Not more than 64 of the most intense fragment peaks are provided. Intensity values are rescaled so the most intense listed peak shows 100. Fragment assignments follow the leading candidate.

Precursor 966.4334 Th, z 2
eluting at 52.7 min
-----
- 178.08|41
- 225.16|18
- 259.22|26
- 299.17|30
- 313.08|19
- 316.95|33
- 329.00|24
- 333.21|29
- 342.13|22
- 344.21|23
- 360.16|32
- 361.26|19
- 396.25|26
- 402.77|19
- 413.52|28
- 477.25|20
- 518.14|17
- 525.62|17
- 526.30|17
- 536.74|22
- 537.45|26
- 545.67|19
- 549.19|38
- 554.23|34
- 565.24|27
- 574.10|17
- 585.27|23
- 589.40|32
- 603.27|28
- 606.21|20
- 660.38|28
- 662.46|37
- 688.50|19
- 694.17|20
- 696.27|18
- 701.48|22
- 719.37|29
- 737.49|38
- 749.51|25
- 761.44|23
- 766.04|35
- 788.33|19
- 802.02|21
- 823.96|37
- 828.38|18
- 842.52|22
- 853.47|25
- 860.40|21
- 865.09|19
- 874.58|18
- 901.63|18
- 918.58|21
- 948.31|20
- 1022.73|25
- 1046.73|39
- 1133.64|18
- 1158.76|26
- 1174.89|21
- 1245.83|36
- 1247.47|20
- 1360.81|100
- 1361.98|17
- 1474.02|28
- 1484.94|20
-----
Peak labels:
333.21: y3
342.13: b3-18
360.16: b3
554.23: b5-18
589.40: y6
660.38: y7
737.49: y14^2+
788.33: y8
1046.73: y10
1174.89: y11
1245.83: y12
1360.81: y13
1361.98: y13 M+1
1474.02: y14
Match: EDDVLDAQEEQAAGQSAR (high, 99%)
PTMs: none; Molecular formula: C76H122N24O35; Matched intensity: 29%; Source protein: Uncharacterized protein DR_0269 (DR_0269, Q9RXP1); Protein positions: 67-84; Peptide ends: one end was not made by the enzyme

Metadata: The specimen is from Deinococcus radiodurans R1 = ATCC 13939 = DSM 20539. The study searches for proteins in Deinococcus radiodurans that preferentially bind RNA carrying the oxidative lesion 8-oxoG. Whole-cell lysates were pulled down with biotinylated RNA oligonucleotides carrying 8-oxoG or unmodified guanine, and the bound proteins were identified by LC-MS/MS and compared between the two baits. Sample details: strain: R1 (ATCC 13939); material: whole-cell lysate; genotype: wild type; treatment: 8-oxoG-modified RNA bait; medium: TGY; time: harvested at OD600 0.8; extract: RNA affinity pull-down eluate. Protein cleavage by trypsin. Fragment ions were generated by HCD. Fragment masses are of low resolution, good to about 0.5 m/z.